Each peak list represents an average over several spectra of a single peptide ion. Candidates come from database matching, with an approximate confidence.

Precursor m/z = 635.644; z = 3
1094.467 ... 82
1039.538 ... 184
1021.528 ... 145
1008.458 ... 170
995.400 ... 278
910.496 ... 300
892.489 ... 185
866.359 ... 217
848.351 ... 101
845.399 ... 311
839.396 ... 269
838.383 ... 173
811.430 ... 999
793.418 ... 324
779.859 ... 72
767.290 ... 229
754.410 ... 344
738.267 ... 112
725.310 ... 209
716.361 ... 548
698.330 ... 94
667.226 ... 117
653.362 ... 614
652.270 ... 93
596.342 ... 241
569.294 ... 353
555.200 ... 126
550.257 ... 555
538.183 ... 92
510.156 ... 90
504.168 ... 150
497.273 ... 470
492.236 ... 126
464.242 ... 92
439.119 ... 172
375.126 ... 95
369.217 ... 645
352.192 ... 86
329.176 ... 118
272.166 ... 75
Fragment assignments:
m/z 272.166: y2 +PR
m/z 369.217: y3 +P
m/z 497.273: y4 +Q
m/z 596.342: y5 +V
m/z 653.362: y6 +G
m/z 754.410: y7 +T
m/z 811.430: y8 +G
m/z 910.496: y9 +V
m/z 1039.538: y10 +E
m/z 329.176: b4
m/z 492.236: b5 +Y
m/z 652.270: b6 +C(cam)
m/z 767.290: b7 +D
m/z 866.359: b8 +V
m/z 995.400: b9 +E
m/z 1094.467: b10 +V
m/z 352.192: y3-17
m/z 793.418: y8-18
m/z 892.489: y9-18
m/z 1021.528: y10-18
m/z 698.330: y13-18^2+
m/z 779.859: y14-18^2+
m/z 848.351: b8-18
m/z 464.242: a5
m/z 375.126: internal C(cam)DV
m/z 439.119: internal YC(cam)D
m/z 504.168: internal C(cam)DVE
m/z 510.156: internal AYC(cam)D
m/z 538.183: internal YC(cam)DV
Shortlist:
1. SGLAYC(cam)DVEVGTGVQPPR	0.99
Bond coverage: 13 of 17

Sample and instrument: The sample material stems from Zea mays. Fragmented using CID.